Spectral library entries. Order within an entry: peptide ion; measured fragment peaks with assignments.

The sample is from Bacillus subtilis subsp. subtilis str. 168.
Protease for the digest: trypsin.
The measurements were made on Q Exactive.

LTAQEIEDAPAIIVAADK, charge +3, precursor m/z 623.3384
101.071 654 Imm-Q
102.055 147 Imm-E
110.071 156
116.071 122
124.600 140
129.102 346 y1-H2O
136.076 225
141.102 803 internal-AP-CO
142.404 140
147.113 467 y1
160.519 136
169.097 999 internal-AP
185.165 801 internal-IV-CO
187.144 342 a2
197.129 351 b2-H2O
199.181 144
200.104 315 internal-AQ
212.009 98
212.030 528
213.160 409 internal-IV
215.139 394 b2
223.513 127
227.066 251 internal-ED-H2O
242.149 437 internal-VAA
243.133 216 internal-EI
245.077 233 internal-ED
248.860 137
262.141 463 y2
282.181 291 internal-PAI
333.175 335 y3
341.216 370
358.416 136
395.264 168 internal-PAII
404.215 708 y4
414.235 177 b4
430.198 152
435.235 145
436.238 158
503.280 666 y5
515.290 148
543.278 374 b5
548.316 139
616.364 549 y6
656.361 165 b6
729.449 527 y7
791.458 364
800.487 397 y8
897.535 977 y9
900.436 251 b8
904.531 170
1032.584 241
Reliability: 99%

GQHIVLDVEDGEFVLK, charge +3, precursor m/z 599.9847
102.055 216 Imm-E
110.072 354 Imm-H
116.071 212
120.081 465 Imm-F
129.102 509 y1-H2O
130.087 321 y1-NH3
136.076 334
147.113 459 y1
187.073 116 internal-GE
187.108 287
188.554 127
199.072 122
201.087 141
201.123 227 internal-LD-CO
211.147 999
212.101 186
229.120 225 internal-LD
246.180 361
283.147 141
305.137 184 b3-H2O
316.114 265
323.148 372 b3
339.167 370
345.251 117
436.231 447 b4
459.250 233
492.319 136
535.301 352 b5
692.396 572 y6
763.406 388 b7
764.423 161
807.421 490 y7
936.467 375 y8
1522.998 129
1739.031 596
Reliability: 98%

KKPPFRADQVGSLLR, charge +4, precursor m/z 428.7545
104.053 692
106.049 79
110.072 45
112.088 27 Imm-R-NH3
116.054 35
116.071 21
120.081 57 Imm-F
129.103 280 b2^2
130.087 26
136.076 49
141.066 19
147.113 20
155.118 68
157.097 21
158.093 61 y1-NH3
161.075 118
173.129 40
175.119 317 y1
183.113 29
187.108 22
189.070 524
191.064 60
201.124 50
203.121 52
211.772 36
212.140 32
222.161 22
231.115 21
240.134 34
240.171 32 b2-NH3
243.117 29
260.142 39
271.177 39 y2-NH3
272.135 128
288.137 200
288.202 80 y2
289.164 42
308.510 37
351.191 25
359.029 53
392.706 18
401.286 40 y3
403.180 21
419.205 100
436.232 207
437.233 239
470.768 28 b8^2
488.319 52 y4
527.325 38 y5-H2O
545.342 220 y5
550.247 25
551.248 29
567.272 287
568.273 621
666.337 58
667.343 205
684.347 161
701.374 31
707.333 32
723.361 203
724.363 999
734.353 20
812.408 209
1068.597 66 b9
Reliability: 99%